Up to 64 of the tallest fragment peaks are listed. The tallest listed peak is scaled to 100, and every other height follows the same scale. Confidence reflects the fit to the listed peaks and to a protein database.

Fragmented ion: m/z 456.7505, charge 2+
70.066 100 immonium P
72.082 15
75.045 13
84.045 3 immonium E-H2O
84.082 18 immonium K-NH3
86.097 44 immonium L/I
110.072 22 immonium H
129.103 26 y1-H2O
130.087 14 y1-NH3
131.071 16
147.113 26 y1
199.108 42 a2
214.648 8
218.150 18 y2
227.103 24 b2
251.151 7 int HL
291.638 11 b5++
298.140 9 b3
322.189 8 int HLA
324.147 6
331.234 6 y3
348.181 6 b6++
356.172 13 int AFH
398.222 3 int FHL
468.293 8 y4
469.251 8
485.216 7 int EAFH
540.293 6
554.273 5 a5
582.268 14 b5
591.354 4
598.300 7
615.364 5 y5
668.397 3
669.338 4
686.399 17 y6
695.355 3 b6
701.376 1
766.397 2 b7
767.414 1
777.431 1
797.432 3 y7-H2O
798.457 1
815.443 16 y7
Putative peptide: PEAFHLAK, 99%
PTMs: none
Chemical formula: C43H65N11O11
Monoisotopic mass: 911.4865 Da
Mass error: -0.1 ppm
Share of listed intensity explained: 84%
Bonds covered: 7 of 7
Organism: Plasmodium falciparum

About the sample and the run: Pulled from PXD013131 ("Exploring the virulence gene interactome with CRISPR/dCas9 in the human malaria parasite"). This one is from Plasmodium falciparum 3D7. Digested with trypsin. Peptides were fragmented with HCD and the spectra were recorded on Q Exactive HF-X.